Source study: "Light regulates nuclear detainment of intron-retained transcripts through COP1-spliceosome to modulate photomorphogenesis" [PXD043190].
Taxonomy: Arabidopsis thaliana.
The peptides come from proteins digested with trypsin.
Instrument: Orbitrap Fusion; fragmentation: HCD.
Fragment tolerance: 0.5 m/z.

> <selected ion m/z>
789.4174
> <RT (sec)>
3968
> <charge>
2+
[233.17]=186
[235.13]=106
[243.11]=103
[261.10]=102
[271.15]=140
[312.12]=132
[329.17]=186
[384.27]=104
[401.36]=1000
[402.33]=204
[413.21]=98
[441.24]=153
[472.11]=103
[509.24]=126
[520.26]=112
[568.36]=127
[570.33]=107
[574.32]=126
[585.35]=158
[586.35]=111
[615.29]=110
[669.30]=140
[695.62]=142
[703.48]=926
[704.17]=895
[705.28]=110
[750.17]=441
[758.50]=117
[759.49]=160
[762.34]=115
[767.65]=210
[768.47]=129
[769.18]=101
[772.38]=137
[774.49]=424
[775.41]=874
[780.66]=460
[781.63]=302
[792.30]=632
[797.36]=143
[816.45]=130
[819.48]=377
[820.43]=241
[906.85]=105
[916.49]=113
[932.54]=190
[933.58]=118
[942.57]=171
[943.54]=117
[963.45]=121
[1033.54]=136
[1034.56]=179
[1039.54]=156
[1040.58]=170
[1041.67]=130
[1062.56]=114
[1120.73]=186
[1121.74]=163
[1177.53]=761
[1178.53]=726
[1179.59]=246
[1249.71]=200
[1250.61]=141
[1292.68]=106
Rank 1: GDRESTLGFVDLLR
How sure: 99%
Not ruled out: -
Mods: none
Elemental formula: C68H112N20O23
Error: -0.4 ppm
Intensity explained: 45%
Bond coverage: 10 of 13
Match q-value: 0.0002
From protein: Ribulose bisphosphate carboxylase large chain (rbcL, O03042)
Stretches of unproven order: G1-D2, L12-R14
Peak labels:
271.15,y(2)-NH3
312.12,b(3)-NH3
329.17,b(3)
384.27,y(3)-NH3
401.36,y(3)
402.33,y(3) iso1
441.24,b(4)-NH3
615.29,y(5)
703.48,y(12)++
759.49,b(7)
762.34,y(6)
780.66,precursor-H2O++
816.45,b(8)
819.48,y(7)
820.43,y(7) iso1
932.54,y(8)
933.58,y(8) iso1
963.45,b(9)
1033.54,y(9)
1034.56,a(10)
1062.56,b(10)
1120.73,y(10)
1121.74,y(10) iso1
1177.53,b(11)
1249.71,y(11)
1250.61,y(11) iso1